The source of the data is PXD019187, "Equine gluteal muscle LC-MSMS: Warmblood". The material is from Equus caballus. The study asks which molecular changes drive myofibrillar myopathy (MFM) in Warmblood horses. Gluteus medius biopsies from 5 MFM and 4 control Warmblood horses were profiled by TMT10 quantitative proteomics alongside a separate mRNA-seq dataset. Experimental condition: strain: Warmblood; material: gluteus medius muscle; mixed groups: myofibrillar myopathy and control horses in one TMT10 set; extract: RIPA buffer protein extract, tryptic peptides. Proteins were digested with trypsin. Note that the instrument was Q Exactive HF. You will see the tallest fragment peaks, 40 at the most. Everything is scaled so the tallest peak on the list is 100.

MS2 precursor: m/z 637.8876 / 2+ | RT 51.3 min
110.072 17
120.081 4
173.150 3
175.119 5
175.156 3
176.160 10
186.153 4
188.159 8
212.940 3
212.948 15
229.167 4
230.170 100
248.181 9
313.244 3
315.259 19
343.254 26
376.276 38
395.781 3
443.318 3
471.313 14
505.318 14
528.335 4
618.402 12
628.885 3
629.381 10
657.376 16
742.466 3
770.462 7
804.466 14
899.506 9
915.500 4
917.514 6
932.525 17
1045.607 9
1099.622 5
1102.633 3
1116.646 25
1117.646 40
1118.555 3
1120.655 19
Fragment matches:
- whole tag, 230.170
- a1, 315.259
- b1, 343.254
- y1, 376.276
- a2, 443.318
- b2, 471.313
- y2, 505.318
- b3, 528.335
- y3, 618.402
- precursor-H2O++, 628.885
- precursor-NH3++, 629.381
- b4, 657.376
- a5, 742.466
- b5, 770.462
- y5, 804.466
- b6, 899.506
- y6-NH3, 915.500
- y6, 932.525
ID: [+229.1629]-LQGELEK[+229.1629]
Confidence: 99%
Mods: a TMT 6/10/11-plex tag on the N-terminus and a TMT 6/10/11-plex tag on K7 | Molecular formula: C51[13C]8H101N11[15N]2O17 | Error: -3.2 ppm | Matched intensity: 61% | Bond coverage: 6 of 6 | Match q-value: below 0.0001